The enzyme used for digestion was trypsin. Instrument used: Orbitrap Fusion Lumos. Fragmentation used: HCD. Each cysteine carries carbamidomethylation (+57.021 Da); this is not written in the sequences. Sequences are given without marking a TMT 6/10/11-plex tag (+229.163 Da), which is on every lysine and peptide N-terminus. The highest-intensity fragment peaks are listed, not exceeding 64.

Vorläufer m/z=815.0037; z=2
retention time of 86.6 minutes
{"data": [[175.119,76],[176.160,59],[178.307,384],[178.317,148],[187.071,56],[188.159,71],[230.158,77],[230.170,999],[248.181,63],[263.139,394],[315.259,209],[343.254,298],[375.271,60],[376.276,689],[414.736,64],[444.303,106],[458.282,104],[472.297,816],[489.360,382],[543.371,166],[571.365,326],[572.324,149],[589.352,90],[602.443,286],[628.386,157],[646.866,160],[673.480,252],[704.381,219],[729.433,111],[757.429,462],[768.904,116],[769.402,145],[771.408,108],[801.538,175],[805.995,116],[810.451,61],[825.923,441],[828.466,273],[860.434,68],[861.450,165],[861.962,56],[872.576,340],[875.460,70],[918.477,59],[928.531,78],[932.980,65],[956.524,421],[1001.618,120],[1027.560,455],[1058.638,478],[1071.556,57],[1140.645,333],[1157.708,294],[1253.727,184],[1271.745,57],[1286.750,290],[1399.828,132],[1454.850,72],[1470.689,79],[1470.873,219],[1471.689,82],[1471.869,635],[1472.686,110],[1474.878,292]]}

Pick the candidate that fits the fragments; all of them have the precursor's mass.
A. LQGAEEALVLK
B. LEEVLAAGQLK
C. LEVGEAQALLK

Select C (LEVGEAQALLK). Matched b and y ions per candidate: 6 for A, 8 for B and 20 for C.

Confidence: 0.99
Marked peaks: {"230.170": "whole tag", "472.297": "b2", "376.276": "y1", "1058.638": "y8", "757.429": "b5", "1027.560": "b8", "956.524": "b7", "489.360": "y2", "872.576": "y6", "1140.645": "b9", "571.365": "b3", "343.254": "b1", "1157.708": "y9", "1286.750": "y10", "602.443": "y3", "828.466": "b6", "673.480": "y4", "315.259": "a1", "1253.727": "b10", "801.538": "y5", "543.371": "a3", "628.386": "b4", "1001.618": "y7", "805.995": "p-H2O^2", "729.433": "a5", "444.303": "a2", "928.531": "a7", "810.451": "b6-H2O", "187.071": "internal GE"}